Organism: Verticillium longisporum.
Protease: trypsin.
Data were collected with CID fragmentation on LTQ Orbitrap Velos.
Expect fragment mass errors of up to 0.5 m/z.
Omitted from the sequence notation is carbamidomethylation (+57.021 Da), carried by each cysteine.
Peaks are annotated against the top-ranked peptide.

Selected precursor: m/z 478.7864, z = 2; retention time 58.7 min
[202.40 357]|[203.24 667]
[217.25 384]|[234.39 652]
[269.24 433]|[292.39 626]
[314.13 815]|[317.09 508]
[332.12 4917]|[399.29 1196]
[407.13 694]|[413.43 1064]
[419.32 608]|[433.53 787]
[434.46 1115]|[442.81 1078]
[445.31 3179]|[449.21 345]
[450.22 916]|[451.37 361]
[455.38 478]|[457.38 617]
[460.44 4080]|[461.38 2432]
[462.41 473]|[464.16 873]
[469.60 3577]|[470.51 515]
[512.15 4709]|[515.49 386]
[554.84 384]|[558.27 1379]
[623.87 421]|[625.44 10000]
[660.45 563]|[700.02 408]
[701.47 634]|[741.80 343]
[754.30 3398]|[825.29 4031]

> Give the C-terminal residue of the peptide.
L/I (leucine or isoleucine).

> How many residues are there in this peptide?
It has 9 residues.

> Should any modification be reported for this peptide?
Yes, namely methylation on E4.

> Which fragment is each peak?
ion	m/z
y2 +AL	203.24
y3 +E	332.12
y4 +L	445.31
y5 +I	558.27
y6 +E[+14.0157]	701.47
b4	399.29
b5 +I	512.15
b6 +L	625.44
b7 +E	754.30
b8 +A	825.29
y3-18	314.13
p-18^2	469.60

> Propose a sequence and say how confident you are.
IAAE[+14.0157]ILEAL
Probability correct: 0.90
Other possibilities: n/a

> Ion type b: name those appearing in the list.
b4, b5, b6, b7 and b8.

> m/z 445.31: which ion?
The peak at m/z 445.31 is the ion y4, which here means the last 4 residues (LEAL), charge 1+.